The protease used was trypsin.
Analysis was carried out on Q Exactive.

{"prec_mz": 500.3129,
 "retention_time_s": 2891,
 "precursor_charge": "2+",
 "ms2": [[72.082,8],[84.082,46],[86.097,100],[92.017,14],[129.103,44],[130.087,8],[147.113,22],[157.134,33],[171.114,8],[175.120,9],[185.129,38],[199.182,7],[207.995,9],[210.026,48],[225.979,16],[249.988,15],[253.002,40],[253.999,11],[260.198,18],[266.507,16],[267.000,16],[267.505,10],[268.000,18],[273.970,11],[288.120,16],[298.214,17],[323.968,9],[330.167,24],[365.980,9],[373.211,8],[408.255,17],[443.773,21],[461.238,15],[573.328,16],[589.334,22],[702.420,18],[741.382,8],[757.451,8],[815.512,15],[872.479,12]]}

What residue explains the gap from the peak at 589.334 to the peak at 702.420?
The gap amounts to 113.086; the matching residue is leucine or isoleucine (L/I) at residue mass 113.084.

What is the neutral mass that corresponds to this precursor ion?
That works out to 998.611 Da: (m/z − 1.00728) × 2.

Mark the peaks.
84.082 [imm. K-NH3]; 86.097 [imm. L/I]; 129.103 [y1-H2O]; 130.087 [y1-NH3]; 147.113 [y1]; 157.134 [a2]; 185.129 [b2]; 298.214 [b3]; 408.255 [y7++]; 443.773 [y8++]; 461.238 [y4]; 589.334 [y5]; 702.420 [y6]

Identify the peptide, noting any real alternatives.
LALIKGEQK
P(correct): 0.90
Alternatives: LALLKGEQK (0.10)
The sequence fits with Ile and with Leu.
Probably mixed in: KDLAPTDLK (2+), giving 260.198 [y2]; 573.328 [y5]; 741.382 [b7]; 757.451 [y7]; 872.479 [y8]